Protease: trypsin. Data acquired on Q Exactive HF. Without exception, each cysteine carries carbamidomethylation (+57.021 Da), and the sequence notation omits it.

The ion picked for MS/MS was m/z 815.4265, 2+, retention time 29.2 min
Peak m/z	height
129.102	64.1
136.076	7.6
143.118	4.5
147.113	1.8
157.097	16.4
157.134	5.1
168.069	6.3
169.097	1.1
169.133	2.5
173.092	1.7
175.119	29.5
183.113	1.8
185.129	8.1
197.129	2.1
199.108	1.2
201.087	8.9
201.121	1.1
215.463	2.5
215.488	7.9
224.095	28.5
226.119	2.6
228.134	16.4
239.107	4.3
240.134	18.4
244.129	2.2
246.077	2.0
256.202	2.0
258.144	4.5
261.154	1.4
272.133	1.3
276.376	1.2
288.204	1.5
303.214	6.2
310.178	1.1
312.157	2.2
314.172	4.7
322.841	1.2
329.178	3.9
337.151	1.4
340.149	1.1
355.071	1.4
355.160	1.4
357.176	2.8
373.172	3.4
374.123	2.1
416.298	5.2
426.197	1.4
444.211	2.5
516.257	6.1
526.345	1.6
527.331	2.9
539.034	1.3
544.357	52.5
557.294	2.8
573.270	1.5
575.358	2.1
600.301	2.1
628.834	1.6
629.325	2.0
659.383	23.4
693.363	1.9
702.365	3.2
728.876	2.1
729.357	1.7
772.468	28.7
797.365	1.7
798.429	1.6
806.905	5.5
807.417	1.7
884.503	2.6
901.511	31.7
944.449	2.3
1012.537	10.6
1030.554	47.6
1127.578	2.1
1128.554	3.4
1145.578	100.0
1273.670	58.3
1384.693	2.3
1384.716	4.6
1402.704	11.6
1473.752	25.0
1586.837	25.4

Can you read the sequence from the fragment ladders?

The precursor's neutral mass is 1628.838 Da, given m/z 815.4265 and charge 2+.

The y series goes from the C-terminus, and its starting value is water plus a proton (19.018):
y1 175.119: +156.101 = R
y2 303.214: +128.095 = K
y3 416.298: +113.084 = L/I
y4 544.357: +128.059 = Q
y5 659.383: +115.026 = D
y6 772.468: +113.085 = L/I
y7 901.511: +129.043 = E
y8 1030.554: +129.043 = E
y9 1145.578: +115.024 = D
y10 1273.670: +128.092 = K
y12 1473.752: +200.082 = a gap (could be A + E, in either order)
Last y ion to whole peptide (MH+): 156.09 = a gap (could be R, or G + V, in either order)

b series (read from the N-terminus; start 1.007, a proton):
b 157.097: +156.090 = a gap (could be R, or G + V, in either order)
b 228.134: +71.037 = A
b 357.176: +129.042 = E
b 600.301: +243.125 = a gap (could be D + K, or R + S, in either order)

Reading, N- to C-terminus: [156.090 Da]AEKDEELDQLKR (unresolved stretches are given as masses). Leu and Ile weigh the same, so both are written L.

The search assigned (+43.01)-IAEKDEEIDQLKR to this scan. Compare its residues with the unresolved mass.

The gap of 156.090 is (+43.01)-I, calculated 156.090.
The peptide's calculated mass is 1628.837 Da.

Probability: 90%
Fragment ions: y9 at 1145.578; a1 at 129.102; y10 at 1273.670; y4 at 544.357; y8 at 1030.554; y7 at 901.511; y1 at 175.119; y6 at 772.468; y12 at 1473.752; y5 at 659.383; internal EK-H2O at 240.134; b2 at 228.134; b1 at 157.097; y8-H2O at 1012.537; internal AE at 201.087; y2 at 303.214; precursor-NH3++ at 806.905; y3 at 416.298; y11-H2O at 1384.716; internal EK at 258.144; a3 at 329.178; y9-NH3 at 1128.554; internal EKD at 373.172; y4-NH3 at 527.331; b3 at 357.176; internal AEKD at 444.211; internal KD at 244.129; b5 at 600.301; y9-H2O at 1127.578; internal AE-CO at 173.092; y10-NH3++ at 628.834; y4-H2O at 526.345; internal EKD-H2O at 355.160